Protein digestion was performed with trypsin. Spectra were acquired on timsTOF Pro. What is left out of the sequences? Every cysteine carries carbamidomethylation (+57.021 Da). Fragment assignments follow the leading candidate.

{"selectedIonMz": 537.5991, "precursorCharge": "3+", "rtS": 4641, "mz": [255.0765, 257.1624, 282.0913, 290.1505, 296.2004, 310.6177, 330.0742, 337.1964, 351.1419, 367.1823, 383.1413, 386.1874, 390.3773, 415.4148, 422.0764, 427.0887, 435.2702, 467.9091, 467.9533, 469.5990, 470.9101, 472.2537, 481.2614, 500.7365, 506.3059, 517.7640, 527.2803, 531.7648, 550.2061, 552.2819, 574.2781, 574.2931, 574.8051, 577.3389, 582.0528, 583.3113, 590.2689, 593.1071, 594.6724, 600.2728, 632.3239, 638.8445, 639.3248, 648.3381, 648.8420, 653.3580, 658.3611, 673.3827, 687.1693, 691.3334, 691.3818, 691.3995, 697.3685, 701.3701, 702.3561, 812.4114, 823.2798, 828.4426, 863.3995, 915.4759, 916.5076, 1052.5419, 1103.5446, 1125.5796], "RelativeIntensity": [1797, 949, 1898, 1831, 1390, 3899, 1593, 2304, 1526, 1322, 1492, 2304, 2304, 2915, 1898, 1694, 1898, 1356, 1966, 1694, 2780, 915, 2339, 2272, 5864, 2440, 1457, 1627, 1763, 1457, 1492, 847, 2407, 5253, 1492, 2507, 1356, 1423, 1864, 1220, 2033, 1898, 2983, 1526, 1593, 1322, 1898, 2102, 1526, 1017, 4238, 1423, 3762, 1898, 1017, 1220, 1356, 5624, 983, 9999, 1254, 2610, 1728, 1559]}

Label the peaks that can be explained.
| m/z | ion |
|---|---|
| 290.1505 | AAF internal |
| 435.2702 | y3 |
| 506.3059 | y4 |
| 517.7640 | y9-H2O++ |
| 574.8051 | y10-NH3++ |
| 577.3389 | y5 |
| 583.3113 | y10++ |
| 639.3248 | y11-NH3++ |
| 691.3818 | y6 |
| 697.3685 | y12++ |
| 828.4426 | y7 |
| 915.4759 | y8 |
| 1052.5419 | y9 |

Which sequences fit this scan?
1. GCVELHSHNAAFIR, high

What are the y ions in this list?
y3, y4, y5, y6, y7, y8, y9, y10 and y12.

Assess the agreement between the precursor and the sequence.
The calculated m/z equals 537.6001; accordingly, the error equals -1.8 ppm.

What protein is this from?
Vitellogenin 5 (A0A8C2DYX8, Cyprinus carpio), residues 970 to 983 (other genes whose proteins hold it: 13).